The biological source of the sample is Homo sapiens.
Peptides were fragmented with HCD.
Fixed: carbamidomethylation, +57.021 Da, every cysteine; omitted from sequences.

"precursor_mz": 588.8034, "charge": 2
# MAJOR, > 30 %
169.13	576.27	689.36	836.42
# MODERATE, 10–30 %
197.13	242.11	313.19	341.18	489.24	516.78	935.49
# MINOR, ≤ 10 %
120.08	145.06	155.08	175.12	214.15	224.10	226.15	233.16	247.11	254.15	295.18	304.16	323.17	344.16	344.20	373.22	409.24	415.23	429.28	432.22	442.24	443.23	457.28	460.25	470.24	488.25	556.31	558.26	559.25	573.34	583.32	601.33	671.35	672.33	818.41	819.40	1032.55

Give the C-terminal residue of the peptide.
Arginine [R].

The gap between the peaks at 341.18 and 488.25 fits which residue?
Gap: 147.07 | Match: phenylalanine (F) | Residue mass: 147.07

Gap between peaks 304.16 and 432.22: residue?
Gap: 128.06 | Match: glutamine (Q) | Residue mass: 128.06

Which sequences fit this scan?
SGPVFLSGQER 99%

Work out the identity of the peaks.
175.12  y_1
304.16  y_2
432.22  y_3
489.24  y_4
576.27  y_5
689.36  y_6
836.42  y_7
935.49  y_8
1032.55  y_9
516.78  y_9++
145.06  b_2
242.11  b_3
341.18  b_4
488.25  b_5
601.33  b_6
558.26  y_5-H2O
559.25  y_5-NH3
671.35  y_6-H2O
672.33  y_6-NH3
818.41  y_7-H2O
819.40  y_7-NH3
224.10  b_3-H2O
323.17  b_4-H2O
470.24  b_5-H2O
583.32  b_6-H2O
313.19  a_4
460.25  a_5
573.34  a_6
155.08  internal GP
169.13  internal PV-CO
197.13  internal PV
254.15  internal GPV
344.20  internal PVF
457.28  internal PVFL
120.08  immonium F

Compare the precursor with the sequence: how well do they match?
Theory gives m/z 588.8040; the error is then -1.1 ppm.

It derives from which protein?
Nucleoplasmin-2 (NPM2, Q86SE8), residues 110 to 120.